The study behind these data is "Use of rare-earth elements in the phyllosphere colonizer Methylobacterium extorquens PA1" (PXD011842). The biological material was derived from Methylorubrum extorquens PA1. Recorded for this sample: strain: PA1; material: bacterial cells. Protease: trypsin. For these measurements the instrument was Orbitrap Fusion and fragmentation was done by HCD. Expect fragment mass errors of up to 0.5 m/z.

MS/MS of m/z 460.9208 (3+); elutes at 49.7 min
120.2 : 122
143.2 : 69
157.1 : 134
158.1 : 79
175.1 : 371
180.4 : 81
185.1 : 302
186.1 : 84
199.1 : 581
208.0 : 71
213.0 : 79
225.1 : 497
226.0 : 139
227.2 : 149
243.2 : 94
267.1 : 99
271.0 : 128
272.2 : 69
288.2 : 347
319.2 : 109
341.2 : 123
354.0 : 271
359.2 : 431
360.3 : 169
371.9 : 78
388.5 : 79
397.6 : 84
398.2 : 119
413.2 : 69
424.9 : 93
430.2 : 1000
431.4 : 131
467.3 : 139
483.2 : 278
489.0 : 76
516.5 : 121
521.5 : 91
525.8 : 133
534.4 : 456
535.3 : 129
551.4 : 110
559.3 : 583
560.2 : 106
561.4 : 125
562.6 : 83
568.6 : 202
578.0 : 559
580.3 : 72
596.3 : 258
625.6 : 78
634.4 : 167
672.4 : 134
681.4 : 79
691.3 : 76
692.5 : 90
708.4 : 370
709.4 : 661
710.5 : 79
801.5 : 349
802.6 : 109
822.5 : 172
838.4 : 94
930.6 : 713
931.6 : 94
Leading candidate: LLSHEELEAALR [very high, 99%]
Modified residues: none
Chemical formula: C60H101N17O20
Precursor error: -0.2 ppm
Matched intensity: 60%
Bonds covered: 11 of 11
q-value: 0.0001
Measured neutral mass: 1379.741 Da
Order taken from the database: none
Matched peaks:
120.2 : 122 <unassigned>
143.2 : 69 <unassigned>
157.1 : 134 <y1-H2O+>
158.1 : 79 <unassigned>
175.1 : 371 <y1+>
180.4 : 81 <unassigned>
185.1 : 302 <unassigned>
186.1 : 84 <unassigned>
199.1 : 581 <a2+>
208.0 : 71 <unassigned>
213.0 : 79 <unassigned>
225.1 : 497 <unassigned>
226.0 : 139 <unassigned>
227.2 : 149 <b2+>
243.2 : 94 <unassigned>
267.1 : 99 <unassigned>
271.0 : 128 <unassigned>
272.2 : 69 <unassigned>
288.2 : 347 <y2+>
319.2 : 109 <unassigned>
341.2 : 123 <unassigned>
354.0 : 271 <unassigned>
359.2 : 431 <y3+>
360.3 : 169 <unassigned>
371.9 : 78 <unassigned>
388.5 : 79 <unassigned>
397.6 : 84 <unassigned>
398.2 : 119 <unassigned>
413.2 : 69 <y4-NH3+>
424.9 : 93 <unassigned>
430.2 : 1000 <y4+>
431.4 : 131 <y4+ isotope>
467.3 : 139 <b8-H2O++>
483.2 : 278 <unassigned>
489.0 : 76 <unassigned>
516.5 : 121 <unassigned>
521.5 : 91 <unassigned>
525.8 : 133 <unassigned>
534.4 : 456 <y9++>
535.3 : 129 <unassigned>
551.4 : 110 <unassigned>
559.3 : 583 <y5+>
560.2 : 106 <y5+ isotope>
561.4 : 125 <unassigned>
562.6 : 83 <unassigned>
568.6 : 202 <unassigned>
578.0 : 559 <y10++>
580.3 : 72 <b5+>
596.3 : 258 <unassigned>
625.6 : 78 <y11-H2O++>
634.4 : 167 <y11++>
672.4 : 134 <y6+>
681.4 : 79 <unassigned>
691.3 : 76 <b6-H2O+>
692.5 : 90 <unassigned>
708.4 : 370 <unassigned>
709.4 : 661 <b6+>
710.5 : 79 <b6+ isotope>
801.5 : 349 <y7+>
802.6 : 109 <y7+ isotope>
822.5 : 172 <b7+>
838.4 : 94 <unassigned>
930.6 : 713 <y8+>
931.6 : 94 <y8+ isotope>